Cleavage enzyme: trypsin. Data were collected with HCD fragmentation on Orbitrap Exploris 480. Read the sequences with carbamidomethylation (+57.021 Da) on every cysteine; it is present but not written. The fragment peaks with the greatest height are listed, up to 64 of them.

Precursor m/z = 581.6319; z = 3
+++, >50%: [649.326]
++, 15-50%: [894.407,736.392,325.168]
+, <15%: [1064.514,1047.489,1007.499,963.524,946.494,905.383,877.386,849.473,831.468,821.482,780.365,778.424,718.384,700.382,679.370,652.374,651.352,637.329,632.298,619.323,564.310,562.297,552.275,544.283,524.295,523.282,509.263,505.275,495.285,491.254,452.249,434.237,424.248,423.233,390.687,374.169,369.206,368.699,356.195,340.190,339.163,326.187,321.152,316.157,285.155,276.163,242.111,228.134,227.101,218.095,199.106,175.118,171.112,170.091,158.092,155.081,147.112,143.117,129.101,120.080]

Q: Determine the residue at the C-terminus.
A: R, arginine.

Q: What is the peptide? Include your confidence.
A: PGPSLAGVGINMPEFTR
Confidence: 0.99

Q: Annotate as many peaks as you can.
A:
| m/z | ion |
|---|---|
| 120.08 | immonium F |
| 143.12 | int(GI-CO) |
| 155.08 | b2 |
| 158.09 | y1-NH3 |
| 171.11 | int(GI) |
| 175.12 | y1 |
| 199.11 | int(PE-CO) |
| 227.10 | int(PE) |
| 228.13 | int(IN) |
| 242.11 | int(GPS) |
| 276.16 | y2 |
| 285.16 | int(GIN) |
| 316.16 | y5-H2O++ |
| 321.15 | b4-H2O |
| 325.17 | y5++ |
| 339.16 | b4 |
| 374.17 | int(PEF) |
| 390.69 | y6++ |
| 423.23 | y3 |
| 434.24 | b5-H2O |
| 452.25 | b5 |
| 505.28 | b6-H2O |
| 523.28 | b6 |
| 552.28 | y4 |
| 562.30 | b7-H2O |
| 632.30 | y5-NH3 |
| 637.33 | y12-H2O++ |
| 649.33 | y5 |
| 679.37 | b8 |
| 718.38 | b9-H2O |
| 736.39 | b9 |
| 780.37 | y6 |
| 821.48 | a10 |
| 831.47 | b10-H2O |
| 849.47 | b10 |
| 877.39 | y7-NH3 |
| 894.41 | y7 |
| 946.49 | b11-NH3 |
| 963.52 | b11 |
| 1007.50 | y8 |
| 1047.49 | y9-NH3 |
| 1064.51 | y9 |

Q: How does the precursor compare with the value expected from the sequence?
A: The computed m/z is 581.6347; the error is therefore -4.7 ppm.

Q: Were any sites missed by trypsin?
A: No site was missed.

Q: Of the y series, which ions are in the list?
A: y1, y2, y3, y4, y5, y6, y7, y8 and y9.